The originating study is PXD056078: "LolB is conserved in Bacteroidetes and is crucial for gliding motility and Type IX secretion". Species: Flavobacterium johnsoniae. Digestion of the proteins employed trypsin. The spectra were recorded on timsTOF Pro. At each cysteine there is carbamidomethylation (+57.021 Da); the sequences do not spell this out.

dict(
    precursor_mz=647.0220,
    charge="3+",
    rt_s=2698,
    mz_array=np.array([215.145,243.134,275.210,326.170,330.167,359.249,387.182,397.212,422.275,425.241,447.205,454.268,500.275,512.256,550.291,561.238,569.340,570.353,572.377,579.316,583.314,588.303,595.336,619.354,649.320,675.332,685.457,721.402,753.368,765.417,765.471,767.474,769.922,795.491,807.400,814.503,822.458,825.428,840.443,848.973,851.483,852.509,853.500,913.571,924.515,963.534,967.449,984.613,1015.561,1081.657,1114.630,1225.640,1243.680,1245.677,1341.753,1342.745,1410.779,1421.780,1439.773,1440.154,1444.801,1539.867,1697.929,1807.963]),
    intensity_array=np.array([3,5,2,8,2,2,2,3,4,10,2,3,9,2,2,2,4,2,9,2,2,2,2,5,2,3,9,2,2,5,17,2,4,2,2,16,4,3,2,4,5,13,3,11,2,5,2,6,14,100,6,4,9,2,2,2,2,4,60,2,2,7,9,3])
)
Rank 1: LESAVPVEVYSPVFFKK - 99%
Precursor mass error: -3.1 ppm; Bond coverage: 13 of 16; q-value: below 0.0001; Protein match: TonB-dependent receptor, plug (Fjoh_0928, A5FLE9); Taxon: Flavobacterium johnsoniae; Order not shown by the fragments: L1-E2, P12-V13
What each peak is:
275.210,y2
422.275,y3
569.340,y4
765.471,y6
852.509,y7
1015.561,y8
1114.630,y9
1243.680,y10
1342.745,y11
1439.773,y12
769.922,y13++
848.973,y15++
243.134,b2
330.167,b3
500.275,b5
825.428,b8
924.515,b9
1225.640,y10-H2O
1421.780,y12-H2O
840.443,y15-NH3++
1807.963,y16-H2O
579.316,b6-H2O
326.170,internal PVE
425.241,internal VPVE
588.303,internal PVEVY
675.332,internal PVEVYS